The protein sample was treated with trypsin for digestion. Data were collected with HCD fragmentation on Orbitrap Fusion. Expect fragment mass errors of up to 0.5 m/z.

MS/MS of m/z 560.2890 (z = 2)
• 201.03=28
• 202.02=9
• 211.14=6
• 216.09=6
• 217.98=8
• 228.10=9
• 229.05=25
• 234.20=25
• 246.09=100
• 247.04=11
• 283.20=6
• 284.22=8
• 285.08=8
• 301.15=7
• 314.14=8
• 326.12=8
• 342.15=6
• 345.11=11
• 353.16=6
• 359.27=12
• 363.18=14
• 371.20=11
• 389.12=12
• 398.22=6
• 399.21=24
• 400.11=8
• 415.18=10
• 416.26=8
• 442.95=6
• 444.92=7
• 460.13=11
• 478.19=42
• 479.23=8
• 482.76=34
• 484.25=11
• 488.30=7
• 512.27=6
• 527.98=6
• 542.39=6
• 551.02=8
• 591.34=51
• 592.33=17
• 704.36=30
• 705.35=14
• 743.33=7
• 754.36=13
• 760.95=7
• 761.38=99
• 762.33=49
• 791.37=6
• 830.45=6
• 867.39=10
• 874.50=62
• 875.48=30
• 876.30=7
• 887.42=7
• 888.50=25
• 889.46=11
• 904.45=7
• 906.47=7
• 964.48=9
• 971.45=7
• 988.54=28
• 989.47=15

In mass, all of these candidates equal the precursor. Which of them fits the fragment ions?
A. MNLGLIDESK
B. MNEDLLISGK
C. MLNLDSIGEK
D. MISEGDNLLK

The answer is A. Match counts for b and y ions: 12 for A, 3 for B, 4 for C and 2 for D.

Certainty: very high, 99%
Identified fragments: 246.09 b2, 761.38 y7, 874.50 y8, 591.34 y5, 762.33 y7 M+1, 478.19 y4, 875.48 y8 M+1, 704.36 y6, 988.54 y9, 229.05 b2-NH3, 234.20 y2, 399.21 b4-NH3, 592.33 y5 M+1, 989.47 y9 M+1, 363.18 y3, 705.35 y6 M+1, 359.27 b3, 460.13 y4-H2O, 345.11 y3-H2O, 228.10 b2-H2O, 400.11 b4-NH3 M+1, 479.23 y4 M+1, 743.33 y7-H2O, 971.45 y9-NH3, 398.22 b4-H2O, 512.27 b5-NH3, 216.09 y2-H2O, 342.15 b3-NH3